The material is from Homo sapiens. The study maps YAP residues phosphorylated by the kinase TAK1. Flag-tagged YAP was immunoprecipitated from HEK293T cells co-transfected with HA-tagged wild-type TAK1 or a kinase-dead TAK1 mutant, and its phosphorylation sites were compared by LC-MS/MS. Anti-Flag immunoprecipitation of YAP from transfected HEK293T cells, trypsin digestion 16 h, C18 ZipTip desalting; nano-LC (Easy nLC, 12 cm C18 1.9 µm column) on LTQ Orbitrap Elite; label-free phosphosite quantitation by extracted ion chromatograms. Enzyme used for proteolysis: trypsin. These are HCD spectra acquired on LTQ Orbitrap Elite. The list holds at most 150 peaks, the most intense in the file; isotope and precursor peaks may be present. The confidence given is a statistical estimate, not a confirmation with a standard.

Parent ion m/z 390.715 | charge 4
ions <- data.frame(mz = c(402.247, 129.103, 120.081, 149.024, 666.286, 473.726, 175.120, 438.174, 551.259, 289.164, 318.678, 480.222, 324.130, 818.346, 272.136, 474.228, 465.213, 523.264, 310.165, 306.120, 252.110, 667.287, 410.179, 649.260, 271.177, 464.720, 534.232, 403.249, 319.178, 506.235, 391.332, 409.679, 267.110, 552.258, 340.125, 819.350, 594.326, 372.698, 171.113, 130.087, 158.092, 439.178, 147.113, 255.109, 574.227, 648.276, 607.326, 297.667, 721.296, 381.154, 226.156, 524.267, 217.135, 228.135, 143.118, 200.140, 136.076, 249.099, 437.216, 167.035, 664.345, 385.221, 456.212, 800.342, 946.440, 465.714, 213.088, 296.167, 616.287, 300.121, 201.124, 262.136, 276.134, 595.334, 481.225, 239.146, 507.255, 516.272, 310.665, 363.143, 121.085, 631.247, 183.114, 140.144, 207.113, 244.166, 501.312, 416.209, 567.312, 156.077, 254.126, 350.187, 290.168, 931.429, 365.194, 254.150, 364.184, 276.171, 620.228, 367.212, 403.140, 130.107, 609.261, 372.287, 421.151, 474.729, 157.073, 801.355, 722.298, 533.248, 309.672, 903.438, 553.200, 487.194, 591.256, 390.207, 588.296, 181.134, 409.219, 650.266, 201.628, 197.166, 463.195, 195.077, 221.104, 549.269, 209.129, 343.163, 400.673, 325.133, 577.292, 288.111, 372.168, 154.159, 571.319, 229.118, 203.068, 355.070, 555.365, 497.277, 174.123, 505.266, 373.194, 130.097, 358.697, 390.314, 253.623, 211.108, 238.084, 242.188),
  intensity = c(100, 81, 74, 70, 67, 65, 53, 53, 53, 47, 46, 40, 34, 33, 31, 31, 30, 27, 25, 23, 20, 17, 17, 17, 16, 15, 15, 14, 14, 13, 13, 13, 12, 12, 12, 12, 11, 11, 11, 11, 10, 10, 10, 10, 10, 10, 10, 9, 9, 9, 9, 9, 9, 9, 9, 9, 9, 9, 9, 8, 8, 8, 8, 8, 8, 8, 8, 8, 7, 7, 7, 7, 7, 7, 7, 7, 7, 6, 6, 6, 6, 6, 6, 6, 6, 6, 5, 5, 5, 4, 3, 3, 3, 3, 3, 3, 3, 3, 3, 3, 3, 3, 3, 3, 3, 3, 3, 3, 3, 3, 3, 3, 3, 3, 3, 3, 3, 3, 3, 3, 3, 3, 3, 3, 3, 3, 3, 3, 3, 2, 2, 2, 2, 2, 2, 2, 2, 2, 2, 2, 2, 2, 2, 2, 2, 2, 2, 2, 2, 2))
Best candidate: KPFSFHSDLVLNR (confidence 0.99)
Modifications: none; Molecular formula: C72H110N20O19; Share of listed intensity explained: 32%; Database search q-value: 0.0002; Precursor neutral mass: 1558.831 Da; Stretches of unproven order: K1-P2, F3-F5
Assigned peaks: 120.081 immonium F, 121.085 immonium F isotope, 158.092 y1-NH3, 175.120 y1, 209.129 b2-NH3, 226.156 b2, 272.136 y2-NH3, 289.164 y2, 290.168 y2 isotope, 340.125 internal HSD, 364.184 b6-NH3^2, 372.168 internal SFH, 372.698 b6^2, 385.221 y3-NH3, 402.247 y3, 403.249 y3 isotope, 416.209 b7^2, 464.720 b8-H2O^2, 465.213 b8-NH3^2, 465.714 b8-NH3^2 isotope, 473.726 b8^2, 474.228 b8^2 isotope, 474.729 b8^2 2nd isotope, 487.194 internal FHSD, 501.312 y4, 607.326 b5, 616.287 internal PFSFH, 946.440 b8